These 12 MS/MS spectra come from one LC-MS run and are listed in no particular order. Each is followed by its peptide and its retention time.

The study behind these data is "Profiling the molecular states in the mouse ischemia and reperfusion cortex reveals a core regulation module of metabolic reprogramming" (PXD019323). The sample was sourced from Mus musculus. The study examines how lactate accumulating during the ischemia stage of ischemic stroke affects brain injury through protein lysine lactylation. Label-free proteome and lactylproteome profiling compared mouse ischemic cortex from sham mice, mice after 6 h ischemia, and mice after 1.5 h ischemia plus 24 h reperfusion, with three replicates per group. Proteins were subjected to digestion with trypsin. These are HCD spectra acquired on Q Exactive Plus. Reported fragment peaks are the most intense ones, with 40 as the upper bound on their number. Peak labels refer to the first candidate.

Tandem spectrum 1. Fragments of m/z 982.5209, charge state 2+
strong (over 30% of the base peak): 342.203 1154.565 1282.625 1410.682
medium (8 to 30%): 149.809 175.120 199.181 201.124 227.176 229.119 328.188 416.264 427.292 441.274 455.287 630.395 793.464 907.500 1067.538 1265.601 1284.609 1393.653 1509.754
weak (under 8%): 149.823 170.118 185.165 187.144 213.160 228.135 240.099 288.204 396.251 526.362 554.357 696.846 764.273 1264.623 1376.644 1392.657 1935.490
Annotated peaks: 175.120 -> y1, 288.204 -> y2, 416.264 -> y3, 630.395 -> y4, 793.464 -> y5, 907.500 -> y6, 1067.538 -> y7, 1154.565 -> y8, 1282.625 -> y9, 1410.682 -> y10, 1509.754 -> y11, 227.176 -> b2, 342.203 -> b3, 455.287 -> b4, 554.357 -> b5, 1264.623 -> y9-H2O, 1265.601 -> y9-NH3, 1393.653 -> y10-NH3, 696.846 -> y10-H2O^2, 199.181 -> a2, 427.292 -> a4, 526.362 -> a5, 185.165 -> internal-LV-CO, 201.124 -> internal-LD-CO, 213.160 -> internal-LV, 228.135 -> internal-VQ, 229.119 -> internal-LD, 328.188 -> internal-DLV, 441.274 -> internal-LDLV
Best hit: LLDLVQQSC(+57.02)NYK(+86.04)QLR
Est. probability: 0.90
Runners-up: n/a
Eluted at 33.6 min

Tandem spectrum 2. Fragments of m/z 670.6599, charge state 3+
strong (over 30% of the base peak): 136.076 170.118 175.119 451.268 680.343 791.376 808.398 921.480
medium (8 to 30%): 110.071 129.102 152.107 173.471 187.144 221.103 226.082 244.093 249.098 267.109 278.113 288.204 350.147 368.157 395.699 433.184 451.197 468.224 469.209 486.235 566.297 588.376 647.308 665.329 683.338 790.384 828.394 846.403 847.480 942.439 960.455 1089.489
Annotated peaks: 175.119 -> y1, 288.204 -> y2, 451.268 -> y3, 566.297 -> y4, 680.343 -> y5, 808.398 -> y6, 921.480 -> y7, 267.109 -> b2, 368.157 -> b3, 469.209 -> b4, 683.338 -> b5, 846.403 -> b6, 960.455 -> b7, 1089.489 -> b8, 790.384 -> y6-H2O, 791.376 -> y6-NH3, 395.699 -> y6-H2O^2, 249.098 -> b2-H2O, 350.147 -> b3-H2O, 451.197 -> b4-H2O, 665.329 -> b5-H2O, 828.394 -> b6-H2O, 942.439 -> b7-H2O, 226.082 -> internal-NE-H2O, 244.093 -> internal-NE, 278.113 -> internal-YN, 110.071 -> imm H, 136.076 -> imm Y
Best hit: EHTTK(+86.04)YNEIQNDYLR
Est. probability: 0.90
Runners-up: n/a
Eluted at 23.3 min

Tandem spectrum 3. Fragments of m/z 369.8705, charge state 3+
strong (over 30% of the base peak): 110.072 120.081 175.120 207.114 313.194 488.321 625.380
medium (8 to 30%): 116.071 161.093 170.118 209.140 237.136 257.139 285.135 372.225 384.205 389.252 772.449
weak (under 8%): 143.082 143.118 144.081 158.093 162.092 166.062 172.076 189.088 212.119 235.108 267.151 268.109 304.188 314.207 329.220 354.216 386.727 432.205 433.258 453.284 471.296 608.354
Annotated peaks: 175.120 -> y1, 389.252 -> y2, 488.321 -> y3, 625.380 -> y4, 313.194 -> y4^2, 772.449 -> y5, 386.727 -> y5^2, 189.088 -> b2, 158.093 -> y1-NH3, 372.225 -> y2-NH3, 471.296 -> y3-NH3, 608.354 -> y4-NH3, 161.093 -> a2, 207.114 -> internal-SF-CO, 209.140 -> internal-HV-CO, 235.108 -> internal-SF, 237.136 -> internal-HV, 257.139 -> internal-FH-CO, 285.135 -> internal-FH, 314.207 -> internal-VK(+86.04), 384.205 -> internal-FHV, 432.205 -> internal-FFH, 110.072 -> imm H, 120.081 -> imm F
Best hit: TSFFHVK(+86.04)R
Est. probability: 0.90
Runners-up: n/a
Eluted at 19.8 min

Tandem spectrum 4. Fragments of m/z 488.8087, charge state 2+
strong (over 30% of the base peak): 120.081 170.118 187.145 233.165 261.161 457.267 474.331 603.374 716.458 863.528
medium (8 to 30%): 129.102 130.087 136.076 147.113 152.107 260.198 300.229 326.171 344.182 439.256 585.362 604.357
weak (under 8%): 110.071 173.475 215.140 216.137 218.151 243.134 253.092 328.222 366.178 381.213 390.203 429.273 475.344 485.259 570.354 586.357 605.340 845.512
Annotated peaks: 147.113 -> y1, 260.198 -> y2, 474.331 -> y3, 603.374 -> y4, 716.458 -> y5, 863.528 -> y6, 261.161 -> b2, 129.102 -> y1-H2O, 130.087 -> y1-NH3, 585.362 -> y4-H2O, 845.512 -> y6-H2O, 233.165 -> a2, 215.140 -> internal-LE-CO, 243.134 -> internal-LE, 300.229 -> internal-K(+86.04)L-CO, 326.171 -> internal-EK(+86.04)-H2O, 328.222 -> internal-K(+86.04)L, 344.182 -> internal-EK(+86.04), 390.203 -> internal-FLE, 439.256 -> internal-LEK(+86.04)-H2O, 457.267 -> internal-LEK(+86.04), 570.354 -> internal-LEK(+86.04)L, 120.081 -> imm F
Best hit: IFLEK(+86.04)LK
Est. probability: 0.90
Runners-up: n/a
Eluted at 31.2 min

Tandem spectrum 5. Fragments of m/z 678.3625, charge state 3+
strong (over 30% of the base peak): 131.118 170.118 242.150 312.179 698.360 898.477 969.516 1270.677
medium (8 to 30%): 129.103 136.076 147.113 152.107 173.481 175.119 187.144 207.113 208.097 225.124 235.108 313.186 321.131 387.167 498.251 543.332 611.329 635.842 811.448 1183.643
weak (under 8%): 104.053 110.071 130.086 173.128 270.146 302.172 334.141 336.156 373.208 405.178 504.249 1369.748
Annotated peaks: 175.119 -> y1, 312.179 -> y2, 611.329 -> y5, 698.360 -> y6, 811.448 -> y7, 898.477 -> y8, 969.516 -> y9, 1183.643 -> y10, 1270.677 -> y11, 635.842 -> y11^2, 1369.748 -> y12, 242.150 -> b2, 313.186 -> b3, 225.124 -> b2-NH3, 207.113 -> internal-AY-CO, 235.108 -> internal-AY, 302.172 -> internal-SK(+86.04), 336.156 -> internal-AYT, 373.208 -> internal-SK(+86.04)A, 110.071 -> imm H, 136.076 -> imm Y
Best hit: LQAYTSVSK(+86.04)ASLSLADHR
Est. probability: 0.90
Runners-up: n/a
Eluted at 28.3 min

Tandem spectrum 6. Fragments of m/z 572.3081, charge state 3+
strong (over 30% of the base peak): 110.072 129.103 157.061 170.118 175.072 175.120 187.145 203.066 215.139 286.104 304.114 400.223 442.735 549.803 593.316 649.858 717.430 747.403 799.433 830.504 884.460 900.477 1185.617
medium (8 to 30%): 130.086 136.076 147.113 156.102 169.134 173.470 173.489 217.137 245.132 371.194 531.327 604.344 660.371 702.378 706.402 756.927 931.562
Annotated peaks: 175.120 -> y1, 531.327 -> y4, 660.371 -> y5, 747.403 -> y6, 884.460 -> y7, 442.735 -> y7^2, 549.803 -> y8^2, 1185.617 -> y9, 593.316 -> y9^2, 649.858 -> y10^2, 706.402 -> y11^2, 756.927 -> y12^2, 203.066 -> b2, 304.114 -> b3, 286.104 -> b3-H2O, 175.072 -> a2, 187.145 -> internal-TL-CO, 215.139 -> internal-TL, 110.072 -> imm H
Best hit: SDTLISK(+86.04)HSELKDR
Est. probability: 0.90
Runners-up: n/a
Eluted at 15.1 min

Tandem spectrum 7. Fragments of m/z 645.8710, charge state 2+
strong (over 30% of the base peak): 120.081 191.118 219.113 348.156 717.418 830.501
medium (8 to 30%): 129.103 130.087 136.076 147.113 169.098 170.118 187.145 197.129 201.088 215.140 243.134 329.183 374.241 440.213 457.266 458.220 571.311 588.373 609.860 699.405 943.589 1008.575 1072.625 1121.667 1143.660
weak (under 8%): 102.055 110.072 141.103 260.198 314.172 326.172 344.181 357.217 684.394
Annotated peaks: 147.113 -> y1, 260.198 -> y2, 374.241 -> y3, 588.373 -> y4, 717.418 -> y5, 830.501 -> y6, 943.589 -> y7, 1072.625 -> y8, 1143.660 -> y9, 219.113 -> b2, 348.156 -> b3, 129.103 -> y1-H2O, 130.087 -> y1-NH3, 357.217 -> y3-NH3, 699.405 -> y5-H2O, 191.118 -> a2, 201.088 -> internal-AE, 215.140 -> internal-EI-CO, 243.134 -> internal-EI, 314.172 -> internal-AEI, 326.172 -> internal-EK(+86.04)-H2O, 329.183 -> internal-K(+86.04)N, 344.181 -> internal-EK(+86.04), 457.266 -> internal-IEK(+86.04), 571.311 -> internal-IEK(+86.04)N, 102.055 -> imm E, 120.081 -> imm F
Best hit: FAEIIEK(+86.04)NLK
Est. probability: 0.90
Runners-up: n/a
Eluted at 30.0 min

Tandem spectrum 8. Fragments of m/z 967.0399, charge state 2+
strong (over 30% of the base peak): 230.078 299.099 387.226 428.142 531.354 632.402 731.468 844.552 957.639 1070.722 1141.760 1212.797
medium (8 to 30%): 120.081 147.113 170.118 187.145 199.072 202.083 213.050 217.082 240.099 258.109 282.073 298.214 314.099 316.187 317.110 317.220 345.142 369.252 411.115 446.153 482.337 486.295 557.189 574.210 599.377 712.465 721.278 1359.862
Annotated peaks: 147.113 -> y1, 317.220 -> y3, 531.354 -> y4, 632.402 -> y5, 731.468 -> y6, 844.552 -> y7, 957.639 -> y8, 1070.722 -> y9, 1141.760 -> y10, 1212.797 -> y11, 1359.862 -> y12, 230.078 -> b2, 317.110 -> b3, 446.153 -> b4, 574.210 -> b5, 721.278 -> b6, 213.050 -> b2-NH3, 299.099 -> b3-H2O, 428.142 -> b4-H2O, 557.189 -> b5-NH3, 202.083 -> a2, 199.072 -> internal-SE-H2O, 217.082 -> internal-SE, 240.099 -> internal-EQ-H2O, 258.109 -> internal-EQ, 298.214 -> internal-ALL, 316.187 -> internal-TK(+86.04), 345.142 -> internal-SEQ, 369.252 -> internal-AALL, 387.226 -> internal-TK(+86.04)A, 486.295 -> internal-VTK(+86.04)A, 120.081 -> imm F
Best hit: NDSEQFAALLLVTK(+86.04)AVK
Est. probability: 0.90
Runners-up: n/a
Eluted at 50.1 min

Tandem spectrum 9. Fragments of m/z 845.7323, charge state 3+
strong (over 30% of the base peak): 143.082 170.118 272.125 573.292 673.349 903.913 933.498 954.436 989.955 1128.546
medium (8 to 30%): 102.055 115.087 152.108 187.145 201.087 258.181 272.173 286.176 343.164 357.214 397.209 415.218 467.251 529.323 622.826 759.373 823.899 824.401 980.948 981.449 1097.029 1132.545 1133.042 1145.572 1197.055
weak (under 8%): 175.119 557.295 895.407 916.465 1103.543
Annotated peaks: 175.119 -> y1, 272.173 -> y2, 529.323 -> y4, 933.498 -> y7, 467.251 -> y7^2, 1145.572 -> y9, 573.292 -> y9^2, 622.826 -> y10^2, 673.349 -> y11^2, 759.373 -> y13^2, 823.899 -> y14^2, 903.913 -> y15^2, 954.436 -> y16^2, 989.955 -> y17^2, 1097.029 -> y18^2, 1132.545 -> y19^2, 1197.055 -> y20^2, 143.082 -> b2, 272.125 -> b3, 343.164 -> b4, 557.295 -> b5, 916.465 -> y7-NH3, 1128.546 -> y9-NH3, 895.407 -> y15-NH3^2, 980.948 -> y17-H2O^2, 981.449 -> y17-NH3^2, 115.087 -> a2, 201.087 -> internal-AE, 258.181 -> internal-AK(+86.04)-CO, 286.176 -> internal-AK(+86.04), 357.214 -> internal-AK(+86.04)A, 397.209 -> internal-EAK(+86.04)-H2O, 415.218 -> internal-EAK(+86.04), 102.055 -> imm E, 824.401 -> y14^2 isotope, 1133.042 -> y19^2 isotope
Best hit: AAEAK(+86.04)ATC(+57.02)EGDTVPDFQETRPR
Est. probability: 0.90
Runners-up: n/a
Eluted at 20.5 min

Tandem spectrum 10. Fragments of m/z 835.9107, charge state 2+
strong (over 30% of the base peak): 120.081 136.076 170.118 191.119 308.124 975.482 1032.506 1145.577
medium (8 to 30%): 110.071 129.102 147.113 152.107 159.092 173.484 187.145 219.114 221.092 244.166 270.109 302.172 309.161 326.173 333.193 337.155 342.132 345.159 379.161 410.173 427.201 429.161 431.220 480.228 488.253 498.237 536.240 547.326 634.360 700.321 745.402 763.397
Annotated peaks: 147.113 -> y1, 333.193 -> y2, 547.326 -> y3, 634.360 -> y4, 763.397 -> y5, 975.482 -> y7, 1032.506 -> y8, 1145.577 -> y9, 219.114 -> b2, 129.102 -> y1-H2O, 745.402 -> y5-H2O, 345.159 -> b4-H2O, 191.119 -> a2, 221.092 -> internal-GY, 270.109 -> internal-GPD, 302.172 -> internal-SK(+86.04), 308.124 -> internal-SGY, 342.132 -> internal-PDE, 429.161 -> internal-PDES, 488.253 -> internal-SK(+86.04)W, 120.081 -> imm F, 136.076 -> imm Y, 159.092 -> imm W
Best hit: AFSGYLGPDESK(+86.04)WK
Est. probability: 0.90
Runners-up: n/a
Eluted at 31.1 min

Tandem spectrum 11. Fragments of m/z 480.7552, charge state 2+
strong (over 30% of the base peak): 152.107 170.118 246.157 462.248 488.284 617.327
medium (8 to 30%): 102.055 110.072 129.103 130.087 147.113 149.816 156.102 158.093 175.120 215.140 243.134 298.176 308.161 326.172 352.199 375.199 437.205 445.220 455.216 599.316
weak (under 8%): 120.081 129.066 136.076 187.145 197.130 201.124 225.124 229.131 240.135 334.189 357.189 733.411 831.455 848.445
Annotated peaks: 175.120 -> y1, 246.157 -> y2, 375.199 -> y3, 488.284 -> y4, 617.327 -> y5, 831.455 -> y6, 158.093 -> y1-NH3, 229.131 -> y2-NH3, 357.189 -> y3-H2O, 599.316 -> y5-H2O, 326.172 -> b2-H2O, 455.216 -> b3-H2O, 102.055 -> a1, 215.140 -> internal-EL-CO, 225.124 -> internal-EL-H2O, 243.134 -> internal-EL
Best hit: EK(+86.04)ELEAR
Est. probability: 0.90
Runners-up: n/a
Eluted at 10.3 min

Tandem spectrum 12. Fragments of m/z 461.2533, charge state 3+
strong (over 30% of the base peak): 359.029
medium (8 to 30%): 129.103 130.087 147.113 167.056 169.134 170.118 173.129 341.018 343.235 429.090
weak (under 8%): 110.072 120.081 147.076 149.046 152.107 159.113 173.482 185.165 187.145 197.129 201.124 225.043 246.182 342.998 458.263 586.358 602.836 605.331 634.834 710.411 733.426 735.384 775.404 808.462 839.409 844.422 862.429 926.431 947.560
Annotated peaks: 147.113 -> y1, 246.182 -> y2, 343.235 -> y3, 458.263 -> y4, 586.358 -> y5, 733.426 -> y6, 947.560 -> y7, 634.834 -> y10^2, 201.124 -> b2, 129.103 -> y1-H2O, 130.087 -> y1-NH3, 602.836 -> y10-CH4SO^2, 173.129 -> a2, 605.331 -> internal-K(+86.04)FKD, 120.081 -> imm F
Best hit: LSSM(+15.99)K(+86.04)FKDPVK
Est. probability: 0.90
Runners-up: n/a
Eluted at 16.6 min